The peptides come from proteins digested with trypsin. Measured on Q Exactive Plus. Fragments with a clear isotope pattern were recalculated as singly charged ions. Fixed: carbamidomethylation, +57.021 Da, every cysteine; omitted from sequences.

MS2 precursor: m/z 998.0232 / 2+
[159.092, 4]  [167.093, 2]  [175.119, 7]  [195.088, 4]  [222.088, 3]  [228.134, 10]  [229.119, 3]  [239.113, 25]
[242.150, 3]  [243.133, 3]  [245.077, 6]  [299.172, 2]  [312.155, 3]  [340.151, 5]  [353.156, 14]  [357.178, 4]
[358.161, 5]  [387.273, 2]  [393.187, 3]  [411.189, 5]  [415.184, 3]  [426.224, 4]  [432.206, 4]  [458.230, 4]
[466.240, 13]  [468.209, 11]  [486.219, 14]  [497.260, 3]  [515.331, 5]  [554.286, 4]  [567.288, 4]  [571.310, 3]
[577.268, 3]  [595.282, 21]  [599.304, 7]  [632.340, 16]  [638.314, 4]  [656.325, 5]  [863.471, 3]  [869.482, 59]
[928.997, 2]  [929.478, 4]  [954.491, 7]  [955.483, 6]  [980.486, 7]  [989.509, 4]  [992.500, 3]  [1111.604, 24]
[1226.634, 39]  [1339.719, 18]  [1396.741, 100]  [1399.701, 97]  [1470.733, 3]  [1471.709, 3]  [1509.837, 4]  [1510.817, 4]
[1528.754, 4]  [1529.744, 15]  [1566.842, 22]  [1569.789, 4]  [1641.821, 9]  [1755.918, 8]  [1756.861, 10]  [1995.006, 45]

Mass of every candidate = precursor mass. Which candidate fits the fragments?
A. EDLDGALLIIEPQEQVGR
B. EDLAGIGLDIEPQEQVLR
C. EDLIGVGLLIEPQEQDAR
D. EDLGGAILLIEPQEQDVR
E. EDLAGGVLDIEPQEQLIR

Best fit: B

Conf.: 0.99
Fragment ions: 175.119 -> y1+ | 228.134 -> int(QV) | 229.119 -> int(DL) | 242.150 -> int(LAG) | 243.133 -> int(IE) | 245.077 -> b2+ | 299.172 -> int(AGIG) | 340.151 -> b3-H2O+ | 357.178 -> int(EQV) | 358.161 -> b3+ | 387.273 -> y3+ | 411.189 -> b4-H2O+ | 458.230 -> a5+ | 468.209 -> b5-H2O+ | 486.219 -> b5+ | 515.331 -> y4+ | 571.310 -> a6+ | 599.304 -> b6+ | 638.314 -> b7-H2O+ | 656.325 -> b7+ | 869.482 -> y7+ | 989.509 -> p-NH3++ | 1111.604 -> y9+ | 1226.634 -> y10+ | 1339.719 -> y11+ | 1396.741 -> y12+ | 1509.837 -> y13+ | 1510.817 -> y13+ iso1 | 1566.842 -> y14+